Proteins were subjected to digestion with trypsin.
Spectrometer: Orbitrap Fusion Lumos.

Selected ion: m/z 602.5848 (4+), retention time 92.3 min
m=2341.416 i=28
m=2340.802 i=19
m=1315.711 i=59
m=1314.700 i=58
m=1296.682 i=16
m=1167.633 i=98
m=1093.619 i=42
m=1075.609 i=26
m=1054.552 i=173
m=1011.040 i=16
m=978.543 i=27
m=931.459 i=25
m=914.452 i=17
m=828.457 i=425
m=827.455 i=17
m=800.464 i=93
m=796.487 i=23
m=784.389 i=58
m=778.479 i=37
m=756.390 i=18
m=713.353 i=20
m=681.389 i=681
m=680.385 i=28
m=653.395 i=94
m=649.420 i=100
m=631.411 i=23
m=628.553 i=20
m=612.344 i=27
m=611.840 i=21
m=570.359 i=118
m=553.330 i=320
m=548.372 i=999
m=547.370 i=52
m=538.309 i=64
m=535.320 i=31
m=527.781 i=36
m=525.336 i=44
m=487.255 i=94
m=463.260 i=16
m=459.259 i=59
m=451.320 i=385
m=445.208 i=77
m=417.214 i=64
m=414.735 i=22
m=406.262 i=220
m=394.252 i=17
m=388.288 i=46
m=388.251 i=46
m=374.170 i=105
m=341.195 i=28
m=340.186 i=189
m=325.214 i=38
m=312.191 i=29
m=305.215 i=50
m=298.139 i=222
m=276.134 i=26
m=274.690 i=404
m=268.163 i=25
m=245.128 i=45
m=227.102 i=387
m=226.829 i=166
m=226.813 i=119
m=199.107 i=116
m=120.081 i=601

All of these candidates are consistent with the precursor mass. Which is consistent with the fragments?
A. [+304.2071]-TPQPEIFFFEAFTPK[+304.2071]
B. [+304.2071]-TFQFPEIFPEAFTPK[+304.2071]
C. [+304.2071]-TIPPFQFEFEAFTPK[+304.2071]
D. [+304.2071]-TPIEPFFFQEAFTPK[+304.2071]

B

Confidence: 99%
Matched peaks: 120.08 is immonium F, 199.11 is int(TP), 227.10 is int(PE), 245.13 is int(FP), 274.69 is y2(2+), 276.13 is int(FQ), 298.14 is int(PEA), 305.22 is intact tag, 325.21 is y3(2+), 340.19 is int(PEI), 374.17 is int(FPE), 406.26 is b1, 417.21 is int(AFTP), 445.21 is int(FPEA), 451.32 is y1, 487.26 is int(FPEI), 525.34 is a2, 535.32 is b2-H2O, 538.31 is y7-H2O(2+), 548.37 is y2, 553.33 is b2, 611.84 is y8-H2O(2+), 612.34 is y8-H2O(2+)+i, 631.41 is y3-H2O, 649.42 is y3, 653.40 is a3, 681.39 is b3, 713.35 is int(PEIFPE), 778.48 is y4-H2O, 796.49 is y4, 800.46 is a4, 828.46 is b4, 1054.55 is b6, 1075.61 is y7-H2O, 1093.62 is y7, 1167.63 is b7, 1314.70 is b8, 1315.71 is b8+i